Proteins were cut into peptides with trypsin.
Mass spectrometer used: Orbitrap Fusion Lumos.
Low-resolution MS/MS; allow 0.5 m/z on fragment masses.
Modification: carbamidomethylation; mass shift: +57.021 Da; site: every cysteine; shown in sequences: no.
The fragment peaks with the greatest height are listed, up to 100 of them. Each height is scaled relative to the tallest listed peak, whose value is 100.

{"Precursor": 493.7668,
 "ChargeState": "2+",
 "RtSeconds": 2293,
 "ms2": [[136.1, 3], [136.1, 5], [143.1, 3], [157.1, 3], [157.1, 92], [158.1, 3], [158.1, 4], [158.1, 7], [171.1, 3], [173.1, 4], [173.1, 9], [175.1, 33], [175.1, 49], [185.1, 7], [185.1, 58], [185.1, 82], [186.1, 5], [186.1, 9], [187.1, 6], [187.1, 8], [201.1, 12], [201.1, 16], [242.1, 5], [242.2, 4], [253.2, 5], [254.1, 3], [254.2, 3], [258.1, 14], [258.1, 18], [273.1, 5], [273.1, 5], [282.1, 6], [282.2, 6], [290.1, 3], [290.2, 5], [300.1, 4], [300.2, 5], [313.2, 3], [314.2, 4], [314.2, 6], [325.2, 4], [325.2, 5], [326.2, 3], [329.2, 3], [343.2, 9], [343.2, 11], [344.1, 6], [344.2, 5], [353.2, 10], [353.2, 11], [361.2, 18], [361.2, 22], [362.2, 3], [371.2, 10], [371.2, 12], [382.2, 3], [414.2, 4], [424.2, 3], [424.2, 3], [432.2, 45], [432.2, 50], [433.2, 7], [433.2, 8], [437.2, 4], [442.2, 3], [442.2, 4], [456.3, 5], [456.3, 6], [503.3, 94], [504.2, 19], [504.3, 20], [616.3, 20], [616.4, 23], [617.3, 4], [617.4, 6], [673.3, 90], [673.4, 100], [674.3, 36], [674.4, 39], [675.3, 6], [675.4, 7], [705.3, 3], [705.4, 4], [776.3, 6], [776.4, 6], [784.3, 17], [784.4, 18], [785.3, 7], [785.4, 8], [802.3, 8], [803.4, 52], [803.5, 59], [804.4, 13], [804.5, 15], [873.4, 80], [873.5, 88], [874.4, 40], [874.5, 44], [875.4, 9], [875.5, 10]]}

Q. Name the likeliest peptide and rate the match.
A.
  IAEGLAAADR [confident]

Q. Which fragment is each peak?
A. y7 = 673.4 | y5 = 503.3 | a2 or y1-H2O = 157.1 | y9 = 873.5 | b2 = 185.1 | y4 = 432.2 | y1 = 175.1 | y9+i = 874.4 | y7+i = 674.3 | y6 = 616.4 | y3 = 361.2 | y5+i = 504.2 | y8-H2O or a9 = 784.3 | b4 = 371.2 | b4-H2O = 353.2 | a4 or y3-H2O = 343.2 | y8 = 802.3 | y4+i = 433.2 | a5 = 456.3 | b3 = 314.2 | y2-NH3 = 273.1 | y2 = 290.2 | y4-H2O = 414.2 | y6+i = 617.3 | y3+i = 362.2

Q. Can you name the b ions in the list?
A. b2, b3 and b4.

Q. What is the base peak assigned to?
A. m/z 673.4 corresponds to y7, i.e. the last 7 residues (GLAAADR), charge 1+.

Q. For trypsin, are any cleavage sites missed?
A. None.